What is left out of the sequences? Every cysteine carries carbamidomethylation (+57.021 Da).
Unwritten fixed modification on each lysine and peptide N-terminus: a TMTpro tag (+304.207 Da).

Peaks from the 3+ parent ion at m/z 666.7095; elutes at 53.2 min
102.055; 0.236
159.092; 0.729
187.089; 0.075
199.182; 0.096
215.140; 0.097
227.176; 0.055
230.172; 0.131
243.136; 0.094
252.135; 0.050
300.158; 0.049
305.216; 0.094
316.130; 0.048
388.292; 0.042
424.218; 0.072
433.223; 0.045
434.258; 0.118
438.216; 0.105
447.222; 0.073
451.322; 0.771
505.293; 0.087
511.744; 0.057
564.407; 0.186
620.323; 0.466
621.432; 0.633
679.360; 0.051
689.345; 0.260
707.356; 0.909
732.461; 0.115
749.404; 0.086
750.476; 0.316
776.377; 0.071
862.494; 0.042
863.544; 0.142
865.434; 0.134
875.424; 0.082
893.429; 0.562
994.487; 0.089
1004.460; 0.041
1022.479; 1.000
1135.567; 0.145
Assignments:
y1+ +K	451.32
y2+ +L	564.41
y3+ +G	621.43
y4+ +E	750.48
y5+ +I	863.54
b1+ +E	434.26
b2+ +A	505.29
b3+ +D	620.32
b4+ +S	707.36
b5+ +W	893.43
b6+ +E	1022.48
b7+ +I	1135.57
y4-H2O+	732.46
b4-H2O+	689.35
b5-H2O+	875.42
b6-H2O+	1004.46
a4+	679.36
a6+	994.49
internal-II-CO	199.18
internal-EI-CO	215.14
internal-II	227.18
internal-EI	243.14
internal-IEG	300.16
internal-WE	316.13
E immonium	102.06
W immonium	159.09
tag ion	305.22
Best match: EADSWEIIEGLK (high, 99%)
Modified residues: only the fixed ones | Formula: C78[13C]14H146N16[15N]4O28 | Explained intensity: 88% | Bond coverage: 11 of 11 | Precursor neutral mass: 1997.107 Da | Order not fixed by the main ion series: none

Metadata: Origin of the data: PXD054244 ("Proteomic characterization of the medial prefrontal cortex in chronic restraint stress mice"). Organism: Mus musculus. Sample conditions: material: medial prefrontal cortex. Protease for the digest: trypsin. Note that the instrument was Orbitrap Fusion Lumos.